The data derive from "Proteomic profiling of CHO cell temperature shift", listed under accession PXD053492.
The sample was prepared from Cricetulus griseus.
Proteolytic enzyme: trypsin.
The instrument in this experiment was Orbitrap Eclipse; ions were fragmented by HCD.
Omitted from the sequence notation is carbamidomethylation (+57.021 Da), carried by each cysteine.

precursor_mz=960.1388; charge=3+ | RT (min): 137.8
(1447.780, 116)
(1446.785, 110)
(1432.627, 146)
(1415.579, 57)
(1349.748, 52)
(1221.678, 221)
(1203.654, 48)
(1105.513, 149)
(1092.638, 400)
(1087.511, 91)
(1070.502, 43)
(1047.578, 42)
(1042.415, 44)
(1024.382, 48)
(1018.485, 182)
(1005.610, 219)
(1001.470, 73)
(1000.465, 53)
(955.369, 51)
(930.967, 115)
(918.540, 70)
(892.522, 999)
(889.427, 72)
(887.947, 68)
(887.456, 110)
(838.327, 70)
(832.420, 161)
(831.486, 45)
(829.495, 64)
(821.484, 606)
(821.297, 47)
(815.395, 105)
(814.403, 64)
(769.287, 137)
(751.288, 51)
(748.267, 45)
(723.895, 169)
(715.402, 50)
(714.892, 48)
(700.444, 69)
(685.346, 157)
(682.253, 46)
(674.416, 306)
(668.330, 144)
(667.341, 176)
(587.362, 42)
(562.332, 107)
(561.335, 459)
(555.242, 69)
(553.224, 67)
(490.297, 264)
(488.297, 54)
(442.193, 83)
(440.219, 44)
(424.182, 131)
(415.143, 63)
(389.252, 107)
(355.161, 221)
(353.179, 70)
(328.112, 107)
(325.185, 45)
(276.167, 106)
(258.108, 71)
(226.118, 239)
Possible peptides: {"EAGLSNLFGESPDDPQESIAFLATLTR": 0.99}
Calculated mass: 2877.4032 Da; Precursor mass error: -3.0 ppm; Cleavages seen: 18 of 26; Measured neutral mass: 2877.395 Da
Peak annotations:
m/z 226.118: int(PQ)
m/z 258.108: b3
m/z 276.167: y2
m/z 328.112: int(PDD)
m/z 353.179: b4-H2O
m/z 355.161: int(PQE)
m/z 389.252: y3
m/z 415.143: int(SPDD)
m/z 440.219: b5-H2O
m/z 442.193: int(PQES)
m/z 490.297: y4
m/z 553.224: int(PDDPQ)
m/z 555.242: b6-NH3
m/z 561.335: y5
m/z 667.341: b7-H2O
m/z 668.330: b7-NH3
m/z 674.416: y6
m/z 685.346: b7
m/z 714.892: y13-H2O^2
m/z 723.895: y13^2
m/z 814.403: b8-H2O
m/z 815.395: b8-NH3
m/z 821.484: y7
m/z 832.420: b8
m/z 887.456: y16^2
m/z 889.427: b9
m/z 892.522: y8
m/z 930.967: y17^2
m/z 1000.465: b10-H2O
m/z 1001.470: b10-NH3
m/z 1005.610: y9
m/z 1018.485: b10
m/z 1087.511: b11-H2O
m/z 1092.638: y10
m/z 1105.513: b11
m/z 1203.654: y11-H2O
m/z 1221.678: y11
m/z 1349.748: y12
m/z 1415.579: b14-NH3
m/z 1432.627: b14
m/z 1446.785: y13
m/z 1447.780: y13 isotope